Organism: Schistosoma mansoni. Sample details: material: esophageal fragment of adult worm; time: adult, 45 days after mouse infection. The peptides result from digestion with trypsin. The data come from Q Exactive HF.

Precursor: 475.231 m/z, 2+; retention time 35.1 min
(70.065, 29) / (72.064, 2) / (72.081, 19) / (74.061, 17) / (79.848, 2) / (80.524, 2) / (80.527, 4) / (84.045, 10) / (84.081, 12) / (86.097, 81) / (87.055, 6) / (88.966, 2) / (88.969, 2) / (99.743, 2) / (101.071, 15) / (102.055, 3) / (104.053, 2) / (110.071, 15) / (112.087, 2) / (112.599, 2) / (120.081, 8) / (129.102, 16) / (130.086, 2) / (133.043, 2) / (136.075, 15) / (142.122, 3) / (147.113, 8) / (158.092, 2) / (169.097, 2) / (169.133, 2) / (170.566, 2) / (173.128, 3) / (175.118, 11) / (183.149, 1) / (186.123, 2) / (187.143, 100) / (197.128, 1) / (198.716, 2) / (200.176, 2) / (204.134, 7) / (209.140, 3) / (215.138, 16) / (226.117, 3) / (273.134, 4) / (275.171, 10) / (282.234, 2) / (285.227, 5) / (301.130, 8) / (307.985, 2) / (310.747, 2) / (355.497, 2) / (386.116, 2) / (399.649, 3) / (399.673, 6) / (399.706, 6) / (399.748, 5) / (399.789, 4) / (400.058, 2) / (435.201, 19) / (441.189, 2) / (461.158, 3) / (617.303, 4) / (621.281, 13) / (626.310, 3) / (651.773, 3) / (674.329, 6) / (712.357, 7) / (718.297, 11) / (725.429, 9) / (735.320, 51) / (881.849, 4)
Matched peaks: 147.11 is y1 | 204.13 is y2 | 275.17 is y3 | 435.20 is y4 | 621.28 is y5 | 735.32 is y6 | 215.14 is b2 | 129.10 is y1-18 | 130.09 is y1-17 | 186.12 is y2-18 | 718.30 is y6-17 | 197.13 is b2-18 | 74.06 is a1 | 187.14 is a2 | 273.13 is NW-28 internal | 301.13 is NW internal | 461.16 is NWC[Carbamidomethyl] internal | 84.08 is K-17 immonium | 86.10 is L/I immonium | 87.06 is N immonium | 133.04 is C(cam) immonium
Matches: {"TLNWC[Carbamidomethyl]AGK": 0.99}
Modifications: carbamidomethylation on C5
Elemental formula: C41H64N12O12S
Bonds covered: 6 of 7
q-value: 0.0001